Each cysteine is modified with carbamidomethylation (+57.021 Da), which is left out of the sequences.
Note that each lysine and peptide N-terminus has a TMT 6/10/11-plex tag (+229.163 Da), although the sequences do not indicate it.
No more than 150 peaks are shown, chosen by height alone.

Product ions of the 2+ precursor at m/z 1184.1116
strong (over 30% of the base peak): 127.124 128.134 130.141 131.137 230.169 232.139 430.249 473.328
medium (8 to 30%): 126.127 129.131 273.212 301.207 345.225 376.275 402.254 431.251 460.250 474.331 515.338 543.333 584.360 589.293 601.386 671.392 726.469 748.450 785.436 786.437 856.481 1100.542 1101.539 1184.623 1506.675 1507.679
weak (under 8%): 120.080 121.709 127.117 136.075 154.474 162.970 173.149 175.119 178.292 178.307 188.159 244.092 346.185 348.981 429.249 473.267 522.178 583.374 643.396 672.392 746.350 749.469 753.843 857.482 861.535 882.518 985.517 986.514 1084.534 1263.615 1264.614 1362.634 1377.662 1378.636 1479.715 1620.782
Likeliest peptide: AEIQNAEDYNEIFQPK - near certain, 99%
Modifications: only the fixed ones
Elemental formula: C100[13C]8H165N23[15N]2O34
Cleavages seen: 15 of 15
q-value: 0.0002
Fragment ions: 473.328 -> y2, 230.169 -> tag ion, 430.249 -> b2, 130.141 -> tag reporter, 128.134 -> tag reporter, 127.124 -> tag reporter, 131.137 -> tag reporter, 129.131 -> tag reporter, 126.127 -> tag reporter, 474.331 -> y2 13C, 1100.542 -> b8, 543.333 -> b3, 1101.539 -> b8 13C, 671.392 -> b4, 376.275 -> y1, 402.254 -> a2, 785.436 -> b5, 301.207 -> b1, 748.450 -> y4, 1507.679 -> b11 13C, 584.360 -> y3-NH3, 786.437 -> b5 13C, 515.338 -> a3, 856.481 -> b6, 431.251 -> b2 13C, 273.212 -> a1, 601.386 -> y3, 1506.675 -> b11, 672.392 -> b4 13C, 986.514 -> b7 13C, 985.517 -> b7, 861.535 -> y5, 643.396 -> a4, 1264.614 -> b9 13C, 1263.615 -> b9, 583.374 -> y3-H2O, 244.092 -> NE internal, 1377.662 -> b10, 857.482 -> b6 13C, 136.075 -> immonium Y, 120.080 -> immonium F

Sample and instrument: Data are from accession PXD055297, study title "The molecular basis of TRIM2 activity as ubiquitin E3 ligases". The study's record names Homo sapiens and Mus musculus. The sample: method: TMT isobaric labelling, high pH reversed-phase fractionation, nanoLC-MS/MS DDA; fraction: fraction 10. Digestion: trypsin. Frag. method: HCD.